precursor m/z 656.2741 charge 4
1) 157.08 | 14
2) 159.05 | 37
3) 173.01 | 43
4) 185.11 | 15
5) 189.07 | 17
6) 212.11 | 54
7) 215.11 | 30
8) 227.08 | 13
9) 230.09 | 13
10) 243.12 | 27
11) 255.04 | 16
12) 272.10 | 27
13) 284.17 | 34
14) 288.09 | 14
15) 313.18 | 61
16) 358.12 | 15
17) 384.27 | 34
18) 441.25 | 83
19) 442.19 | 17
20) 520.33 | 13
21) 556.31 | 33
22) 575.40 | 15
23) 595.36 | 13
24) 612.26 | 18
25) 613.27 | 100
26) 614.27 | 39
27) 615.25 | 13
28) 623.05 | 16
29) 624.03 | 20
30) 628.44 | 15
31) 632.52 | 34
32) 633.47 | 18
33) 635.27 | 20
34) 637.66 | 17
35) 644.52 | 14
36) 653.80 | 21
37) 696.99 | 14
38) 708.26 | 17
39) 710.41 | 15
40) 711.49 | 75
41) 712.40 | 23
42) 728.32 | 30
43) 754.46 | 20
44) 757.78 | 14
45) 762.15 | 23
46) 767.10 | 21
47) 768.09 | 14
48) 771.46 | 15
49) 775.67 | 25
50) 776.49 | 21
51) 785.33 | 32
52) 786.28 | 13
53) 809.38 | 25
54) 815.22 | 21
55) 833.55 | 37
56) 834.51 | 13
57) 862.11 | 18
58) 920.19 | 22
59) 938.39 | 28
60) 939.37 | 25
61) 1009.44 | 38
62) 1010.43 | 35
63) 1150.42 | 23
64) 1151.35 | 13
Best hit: SALEDK(+8.01)ER(+10.01)DEDDEDGDGDGDGATGK(+8.01)
Estimated probability: 0.99
Theoretical neutral mass: 2621.0695 Da | Share of listed intensity explained: 48% | Bonds covered: 15 of 24 | Protein's organism: Homo sapiens | Precursor neutral mass: 2621.067 Da | Residues whose order the peaks leave open: S1-A2, E4-D11, G24-K25
Peak labels: y3 2+ = 157.08, b2 = 159.05, y2 = 212.11, b3 = 272.10, y3 = 313.18, y4 = 384.27, y5 = 441.25, y5 M+1 = 442.19, y6 = 556.31, y7 = 613.27, y7 M+1 = 614.27, b17 3+ = 632.52, b6-NH3 = 635.27, b11 2+ = 653.80, b12 2+ = 711.49, y8 = 728.32, b13 2+ = 775.67, y9 = 785.33, y9 M+1 = 786.28, b14 2+ = 833.55, b15 2+ = 862.11

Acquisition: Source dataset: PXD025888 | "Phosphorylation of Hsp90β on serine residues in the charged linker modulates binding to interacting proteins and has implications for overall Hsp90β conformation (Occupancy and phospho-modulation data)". Sample species: Homo sapiens. Instrument | Orbitrap Fusion. Fragment masses are of low resolution, good to about 0.5 m/z.